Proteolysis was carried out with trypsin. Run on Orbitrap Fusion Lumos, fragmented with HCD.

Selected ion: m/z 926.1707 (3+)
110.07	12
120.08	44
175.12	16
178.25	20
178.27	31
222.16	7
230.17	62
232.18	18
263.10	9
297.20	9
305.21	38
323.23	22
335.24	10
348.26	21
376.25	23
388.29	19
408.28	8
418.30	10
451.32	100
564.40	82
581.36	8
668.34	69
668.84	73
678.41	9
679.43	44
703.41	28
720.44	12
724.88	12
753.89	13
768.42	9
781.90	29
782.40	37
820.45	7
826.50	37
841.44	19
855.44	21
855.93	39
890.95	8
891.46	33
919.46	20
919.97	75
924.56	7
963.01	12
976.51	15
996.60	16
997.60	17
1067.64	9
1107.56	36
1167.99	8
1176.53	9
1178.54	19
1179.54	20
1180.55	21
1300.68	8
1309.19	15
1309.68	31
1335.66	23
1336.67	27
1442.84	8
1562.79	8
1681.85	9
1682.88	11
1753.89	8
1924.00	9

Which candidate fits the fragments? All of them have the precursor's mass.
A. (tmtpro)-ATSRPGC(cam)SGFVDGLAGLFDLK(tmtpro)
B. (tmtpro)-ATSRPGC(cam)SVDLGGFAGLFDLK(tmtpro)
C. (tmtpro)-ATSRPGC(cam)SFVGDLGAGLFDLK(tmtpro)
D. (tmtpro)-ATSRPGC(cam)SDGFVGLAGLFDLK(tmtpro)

B
Count of matched b and y ions: 11 for A, 16 for B, 11 for C and 11 for D.

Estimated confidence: 99%
Fragment matches: 120.08 immonium F | 263.10 internal-FD | 305.21 tag ion | 348.26 a1+ | 376.25 b1+ | 451.32 y1+ | 564.40 y2+ | 668.34 b10++ | 668.84 b10++ iso1 | 679.43 y3+ | 703.41 b4-NH3+ | 720.44 b4+ | 724.88 b11++ | 781.90 b13++ | 782.40 b13++ iso1 | 826.50 y4+ | 855.44 b14++ | 855.93 b14++ iso1 | 890.95 b15++ | 919.46 b16++ | 996.60 y6+ | 997.60 y6+ iso1 | 1067.64 y7+ | 1335.66 b10+ | 1336.67 b10+ iso1 | 1562.79 b13+